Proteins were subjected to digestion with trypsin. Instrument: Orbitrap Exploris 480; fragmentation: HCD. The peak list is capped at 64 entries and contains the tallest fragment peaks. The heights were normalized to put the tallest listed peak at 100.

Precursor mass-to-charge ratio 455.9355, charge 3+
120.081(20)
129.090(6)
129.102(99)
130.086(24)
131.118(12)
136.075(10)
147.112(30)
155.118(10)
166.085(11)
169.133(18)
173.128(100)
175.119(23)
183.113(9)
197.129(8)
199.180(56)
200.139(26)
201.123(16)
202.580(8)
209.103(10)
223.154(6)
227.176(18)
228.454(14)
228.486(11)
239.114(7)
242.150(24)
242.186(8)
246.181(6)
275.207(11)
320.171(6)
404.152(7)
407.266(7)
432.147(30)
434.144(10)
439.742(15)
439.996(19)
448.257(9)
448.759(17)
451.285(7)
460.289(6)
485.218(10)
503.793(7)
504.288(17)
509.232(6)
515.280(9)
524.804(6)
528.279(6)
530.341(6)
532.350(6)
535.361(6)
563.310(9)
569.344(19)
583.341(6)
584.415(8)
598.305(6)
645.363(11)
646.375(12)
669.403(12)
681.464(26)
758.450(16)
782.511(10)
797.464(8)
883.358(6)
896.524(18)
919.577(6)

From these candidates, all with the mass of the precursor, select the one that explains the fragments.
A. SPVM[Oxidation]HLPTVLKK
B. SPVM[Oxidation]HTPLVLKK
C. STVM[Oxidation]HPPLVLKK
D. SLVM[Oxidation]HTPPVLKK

Answer D: SLVM[Oxidation]HTPPVLKK. The b and y ions that match come to 2 for A, 2 for B, 2 for C and 9 for D.

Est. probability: 99%
Fragment assignments:
a2 173.128
y1-H2O 129.102
y1 147.112
y6 681.464
y1-NH3 130.086
b2 201.123
y2 275.207
y7 782.511
internal VM[Oxidation]HT 485.218
b2-H2O 183.113
y5 584.415
internal PPVL 407.266
y8-H2O^2 451.285
internal PPVLK 535.361
y8 919.577
y9-H2O^2 524.804
y8^2 460.289
y10^2 583.341